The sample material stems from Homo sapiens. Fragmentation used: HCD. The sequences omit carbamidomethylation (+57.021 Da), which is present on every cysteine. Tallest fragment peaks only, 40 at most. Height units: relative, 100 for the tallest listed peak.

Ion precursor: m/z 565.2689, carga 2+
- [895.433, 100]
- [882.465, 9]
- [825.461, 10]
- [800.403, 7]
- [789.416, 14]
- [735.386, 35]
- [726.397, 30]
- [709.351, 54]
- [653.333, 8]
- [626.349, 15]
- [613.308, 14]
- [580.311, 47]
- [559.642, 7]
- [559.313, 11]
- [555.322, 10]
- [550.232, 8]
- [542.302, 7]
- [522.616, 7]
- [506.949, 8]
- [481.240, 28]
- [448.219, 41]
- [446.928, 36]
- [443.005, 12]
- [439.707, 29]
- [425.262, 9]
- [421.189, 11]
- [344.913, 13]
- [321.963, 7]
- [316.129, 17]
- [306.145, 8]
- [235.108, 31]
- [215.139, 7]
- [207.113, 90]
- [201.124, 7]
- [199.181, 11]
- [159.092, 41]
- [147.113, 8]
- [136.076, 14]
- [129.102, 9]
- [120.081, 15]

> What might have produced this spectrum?
SFWEVGNYK - 99%

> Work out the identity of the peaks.
* 120.081 = F immonium
* 129.102 = y1-H2O
* 136.076 = Y immonium
* 147.113 = y1
* 159.092 = W immonium
* 207.113 = a2
* 235.108 = b2
* 316.129 = internal-WE
* 421.189 = b3
* 439.707 = y7-NH3 2+
* 448.219 = y7 2+
* 481.240 = y4
* 550.232 = b4
* 580.311 = y5
* 709.351 = y6
* 895.433 = y7

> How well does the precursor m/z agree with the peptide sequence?
The theoretical m/z is 565.2693, which gives an error of -0.7 ppm.

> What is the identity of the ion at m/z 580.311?
m/z 580.311 represents y5, namely the last 5 residues (VGNYK), charge 1+.

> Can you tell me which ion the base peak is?
Peak m/z 895.433 -> y7: the last 7 residues (WEVGNYK), charge 1+.

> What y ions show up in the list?
y1, y4, y5, y6 and y7.